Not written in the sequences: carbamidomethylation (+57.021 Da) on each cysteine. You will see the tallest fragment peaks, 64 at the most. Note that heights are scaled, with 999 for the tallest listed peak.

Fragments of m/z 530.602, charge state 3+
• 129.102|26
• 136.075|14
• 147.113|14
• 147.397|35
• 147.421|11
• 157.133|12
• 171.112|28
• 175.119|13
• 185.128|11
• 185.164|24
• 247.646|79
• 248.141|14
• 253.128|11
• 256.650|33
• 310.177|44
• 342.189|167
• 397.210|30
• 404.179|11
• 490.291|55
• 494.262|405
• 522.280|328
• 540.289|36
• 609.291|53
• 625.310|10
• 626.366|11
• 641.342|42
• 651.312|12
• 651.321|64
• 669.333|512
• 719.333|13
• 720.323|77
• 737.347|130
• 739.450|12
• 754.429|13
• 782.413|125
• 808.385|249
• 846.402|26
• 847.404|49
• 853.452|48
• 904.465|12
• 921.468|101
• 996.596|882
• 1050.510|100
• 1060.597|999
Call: RANPTELAQDPSYK
Confidence: confident, 99%
Other candidates: none in contention
PTMs: none
Calculated mass: 1588.7845 Da
Explained intensity: 53%
Species: Trichoplusia ni
What each peak is: 147.113 is y1, 310.177 is y2, 397.210 is y3, 494.262 is y4, 609.291 is y5, 737.347 is y6, 808.385 is y7, 921.468 is y8, 1050.510 is y9, 342.189 is b3, 540.289 is b5, 669.333 is b6, 782.413 is b7, 853.452 is b8, 129.102 is y1-18, 719.333 is y6-18, 720.323 is y6-17, 522.280 is b5-18, 651.321 is b6-18, 641.342 is a6, 157.133 is internal LA-28, 185.128 is internal LA, 136.075 is imm Y

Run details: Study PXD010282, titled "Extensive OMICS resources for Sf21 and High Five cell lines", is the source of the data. Species in the dataset: Spodoptera frugiperda and Trichoplusia ni. Recorded for this sample: strain: High Five; material: cells; extract: tryptic peptides, high pH reversed-phase prefractionated; method: MaxQuant Andromeda peak list, HCD FTMS. Enzymatic digestion was performed using trypsin. The software merged each recognised isotope cluster into one peak at charge 1.